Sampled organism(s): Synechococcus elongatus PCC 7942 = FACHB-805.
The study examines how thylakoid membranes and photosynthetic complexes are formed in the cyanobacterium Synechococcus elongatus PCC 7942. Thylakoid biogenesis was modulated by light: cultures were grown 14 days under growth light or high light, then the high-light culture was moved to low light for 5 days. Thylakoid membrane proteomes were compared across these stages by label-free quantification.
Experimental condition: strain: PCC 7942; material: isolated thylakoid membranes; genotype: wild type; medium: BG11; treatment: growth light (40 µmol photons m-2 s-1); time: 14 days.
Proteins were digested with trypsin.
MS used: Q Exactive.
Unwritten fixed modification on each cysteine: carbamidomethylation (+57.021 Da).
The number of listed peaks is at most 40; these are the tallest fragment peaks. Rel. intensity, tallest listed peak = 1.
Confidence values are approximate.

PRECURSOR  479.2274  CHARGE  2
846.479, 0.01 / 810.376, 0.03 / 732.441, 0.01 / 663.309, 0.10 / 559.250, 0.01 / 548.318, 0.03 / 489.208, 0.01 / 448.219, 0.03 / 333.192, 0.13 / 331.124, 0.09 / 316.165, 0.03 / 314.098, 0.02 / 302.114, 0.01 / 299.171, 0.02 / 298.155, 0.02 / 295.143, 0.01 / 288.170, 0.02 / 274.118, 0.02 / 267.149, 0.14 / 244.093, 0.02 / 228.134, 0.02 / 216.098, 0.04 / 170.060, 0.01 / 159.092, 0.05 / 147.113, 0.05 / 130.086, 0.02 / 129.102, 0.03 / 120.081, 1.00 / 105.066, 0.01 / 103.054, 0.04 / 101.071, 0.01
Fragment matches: 147.113 [y1 +K] | 333.192 [y2 +W] | 448.219 [y3 +D] | 663.309 [y5 +SQ] | 810.376 [y6 +F] | 295.143 [b2 +FF] | 129.102 [y1-H2O] | 130.086 [y1-NH3] | 316.165 [y2-NH3] | 559.250 [y4-NH3] | 267.149 [a2] | 216.098 [int(SQ)] | 244.093 [int(QD)] | 274.118 [int(DW-CO)] | 302.114 [int(DW)] | 331.124 [int(SQD)] | 101.071 [imm. Q] | 120.081 [imm. F] | 159.092 [imm. W]
First choice: FFSQDWK (99%)
PTMs: none | Calculated monoisotopic mass: 956.4392 Da | Error: +1.1 ppm | Intensity explained: 89% | Bond coverage: 5 of 6 | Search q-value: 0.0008 | Observed mass: 956.440 Da | Residues the ladder does not order: S3-Q4